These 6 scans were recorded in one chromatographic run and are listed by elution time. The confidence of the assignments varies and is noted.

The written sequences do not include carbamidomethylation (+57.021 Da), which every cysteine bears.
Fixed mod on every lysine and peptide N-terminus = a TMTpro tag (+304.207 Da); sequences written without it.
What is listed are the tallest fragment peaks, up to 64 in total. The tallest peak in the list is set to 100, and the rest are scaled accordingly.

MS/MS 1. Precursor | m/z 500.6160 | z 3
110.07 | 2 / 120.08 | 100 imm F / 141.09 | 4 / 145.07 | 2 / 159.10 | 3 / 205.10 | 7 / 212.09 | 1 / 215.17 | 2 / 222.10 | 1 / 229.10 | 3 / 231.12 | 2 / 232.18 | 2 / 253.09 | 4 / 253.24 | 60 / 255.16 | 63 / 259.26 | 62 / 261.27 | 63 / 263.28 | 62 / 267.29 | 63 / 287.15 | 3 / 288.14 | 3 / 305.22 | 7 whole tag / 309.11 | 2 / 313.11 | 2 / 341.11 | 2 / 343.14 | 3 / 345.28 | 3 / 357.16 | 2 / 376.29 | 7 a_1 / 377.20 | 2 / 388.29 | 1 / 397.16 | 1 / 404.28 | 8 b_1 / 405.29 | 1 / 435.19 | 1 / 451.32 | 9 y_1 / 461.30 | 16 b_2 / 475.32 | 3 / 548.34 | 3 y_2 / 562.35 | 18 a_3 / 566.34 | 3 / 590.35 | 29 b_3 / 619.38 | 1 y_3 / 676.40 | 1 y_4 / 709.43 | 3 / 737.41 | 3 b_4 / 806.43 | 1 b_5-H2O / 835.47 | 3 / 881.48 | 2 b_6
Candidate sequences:
#1 VGEFSGAN[Ammonia-loss]K - 75%
#2 anything else - 25%
Precursor neutral mass: 1498.826 Da

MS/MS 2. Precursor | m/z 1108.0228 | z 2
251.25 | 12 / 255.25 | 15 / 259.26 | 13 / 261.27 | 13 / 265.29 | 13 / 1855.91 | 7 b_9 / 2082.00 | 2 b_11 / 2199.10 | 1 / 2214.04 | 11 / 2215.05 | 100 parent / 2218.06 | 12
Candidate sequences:
#1 CCLTYCFNKPED - 60%
#2 anything else - 40%
Precursor neutral mass: 2214.031 Da

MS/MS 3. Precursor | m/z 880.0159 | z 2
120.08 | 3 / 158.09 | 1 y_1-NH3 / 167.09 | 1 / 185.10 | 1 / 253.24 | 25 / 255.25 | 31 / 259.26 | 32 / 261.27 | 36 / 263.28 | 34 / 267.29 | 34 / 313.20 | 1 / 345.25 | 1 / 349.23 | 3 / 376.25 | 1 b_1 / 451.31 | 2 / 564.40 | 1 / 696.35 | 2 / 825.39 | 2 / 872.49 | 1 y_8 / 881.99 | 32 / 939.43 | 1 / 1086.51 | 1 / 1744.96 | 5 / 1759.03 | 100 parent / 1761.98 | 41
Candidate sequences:
#1 ALEGVILSPSLEAR - 60%
#2 anything else - 40%
Precursor neutral mass: 1758.017 Da

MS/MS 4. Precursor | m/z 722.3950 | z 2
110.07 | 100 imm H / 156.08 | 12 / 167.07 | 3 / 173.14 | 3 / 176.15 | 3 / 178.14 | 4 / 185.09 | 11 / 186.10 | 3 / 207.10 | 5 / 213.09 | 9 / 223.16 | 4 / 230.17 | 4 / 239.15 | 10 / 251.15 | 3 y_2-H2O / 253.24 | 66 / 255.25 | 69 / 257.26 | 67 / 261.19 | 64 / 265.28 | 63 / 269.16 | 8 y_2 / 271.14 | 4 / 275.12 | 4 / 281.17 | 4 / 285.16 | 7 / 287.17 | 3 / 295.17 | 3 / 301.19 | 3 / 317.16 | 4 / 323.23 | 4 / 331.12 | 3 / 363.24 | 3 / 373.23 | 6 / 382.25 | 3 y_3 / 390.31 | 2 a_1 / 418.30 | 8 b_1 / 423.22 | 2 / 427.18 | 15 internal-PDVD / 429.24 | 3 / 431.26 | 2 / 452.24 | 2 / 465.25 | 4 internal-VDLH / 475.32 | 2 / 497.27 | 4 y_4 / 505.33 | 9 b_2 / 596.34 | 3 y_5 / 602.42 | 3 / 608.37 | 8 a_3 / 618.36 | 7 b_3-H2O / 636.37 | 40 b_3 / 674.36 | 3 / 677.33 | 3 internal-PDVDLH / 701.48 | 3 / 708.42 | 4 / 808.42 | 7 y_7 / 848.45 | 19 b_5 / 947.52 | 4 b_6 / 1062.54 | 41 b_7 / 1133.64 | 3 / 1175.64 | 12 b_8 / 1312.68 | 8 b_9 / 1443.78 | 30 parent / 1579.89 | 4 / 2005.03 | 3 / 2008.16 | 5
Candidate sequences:
#1 ISMPDVDLHI - 50%
#2 ISMPDVDLHL - 50%
I/L variants: identical fragment masses.
Precursor neutral mass: 1442.775 Da

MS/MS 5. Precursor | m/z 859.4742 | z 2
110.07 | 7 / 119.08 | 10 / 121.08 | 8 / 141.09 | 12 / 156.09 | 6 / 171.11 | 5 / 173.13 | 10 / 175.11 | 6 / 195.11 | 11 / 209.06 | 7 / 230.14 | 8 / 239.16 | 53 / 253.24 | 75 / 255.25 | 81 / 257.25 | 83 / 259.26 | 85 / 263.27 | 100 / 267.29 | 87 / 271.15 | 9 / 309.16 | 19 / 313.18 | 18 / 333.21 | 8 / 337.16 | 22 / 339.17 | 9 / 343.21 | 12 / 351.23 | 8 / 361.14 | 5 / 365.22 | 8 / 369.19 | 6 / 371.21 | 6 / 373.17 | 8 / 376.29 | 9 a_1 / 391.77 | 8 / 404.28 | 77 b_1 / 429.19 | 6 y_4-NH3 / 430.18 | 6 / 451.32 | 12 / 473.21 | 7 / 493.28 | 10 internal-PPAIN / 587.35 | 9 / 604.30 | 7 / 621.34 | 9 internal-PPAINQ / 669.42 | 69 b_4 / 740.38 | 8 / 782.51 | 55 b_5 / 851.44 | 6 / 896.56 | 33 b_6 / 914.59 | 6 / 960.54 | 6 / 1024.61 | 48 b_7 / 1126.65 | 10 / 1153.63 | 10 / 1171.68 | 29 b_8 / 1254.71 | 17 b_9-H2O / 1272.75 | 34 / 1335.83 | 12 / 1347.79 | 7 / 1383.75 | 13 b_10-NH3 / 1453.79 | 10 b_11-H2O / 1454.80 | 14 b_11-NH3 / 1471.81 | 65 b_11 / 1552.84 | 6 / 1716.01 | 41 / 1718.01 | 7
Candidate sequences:
#1 VPPAINQFTQALD - 99%
Backbone bonds with an ion: 7 of 12; Precursor neutral mass: 1716.934 Da; Peptide ends: one end was not made by the enzyme

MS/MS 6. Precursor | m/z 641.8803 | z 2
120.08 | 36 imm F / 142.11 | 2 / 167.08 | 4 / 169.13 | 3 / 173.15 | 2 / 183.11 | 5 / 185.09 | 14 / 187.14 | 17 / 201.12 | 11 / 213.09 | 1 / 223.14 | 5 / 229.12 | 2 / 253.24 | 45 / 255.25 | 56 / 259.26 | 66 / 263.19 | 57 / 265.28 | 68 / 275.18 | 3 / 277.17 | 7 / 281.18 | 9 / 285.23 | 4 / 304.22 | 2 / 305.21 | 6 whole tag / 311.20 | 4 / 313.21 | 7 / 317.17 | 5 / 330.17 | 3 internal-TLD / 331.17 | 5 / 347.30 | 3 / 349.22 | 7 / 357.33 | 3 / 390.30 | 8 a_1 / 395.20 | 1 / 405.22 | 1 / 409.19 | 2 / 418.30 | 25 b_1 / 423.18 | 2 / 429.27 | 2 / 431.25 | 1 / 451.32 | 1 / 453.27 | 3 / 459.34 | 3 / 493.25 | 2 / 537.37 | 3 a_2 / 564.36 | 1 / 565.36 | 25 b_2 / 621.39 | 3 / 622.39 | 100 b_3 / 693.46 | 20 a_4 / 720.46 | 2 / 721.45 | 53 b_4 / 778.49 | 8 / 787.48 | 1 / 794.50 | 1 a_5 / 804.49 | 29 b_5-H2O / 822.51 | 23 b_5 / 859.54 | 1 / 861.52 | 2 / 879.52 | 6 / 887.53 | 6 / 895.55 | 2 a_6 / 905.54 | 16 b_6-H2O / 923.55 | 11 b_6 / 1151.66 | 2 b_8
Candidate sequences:
#1 IFGVTTLDI - 99%
Backbone bonds with an ion: 7 of 8; Precursor neutral mass: 1281.746 Da; Peptide ends: one end was not made by the enzyme

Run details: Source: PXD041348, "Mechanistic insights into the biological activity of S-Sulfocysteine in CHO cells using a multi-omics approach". Sample: Cricetulus griseus. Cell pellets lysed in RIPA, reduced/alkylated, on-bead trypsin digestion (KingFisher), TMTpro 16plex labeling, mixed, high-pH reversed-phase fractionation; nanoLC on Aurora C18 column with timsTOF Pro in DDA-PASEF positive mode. Conditions of this sample: run type: fraction series; strain: CHO-K1 GS; material: cells; extract: tryptic peptides, high pH reversed-phase fraction; fraction: fraction 3. Protease: trypsin. The experiment used timsTOF Pro as its mass spectrometer.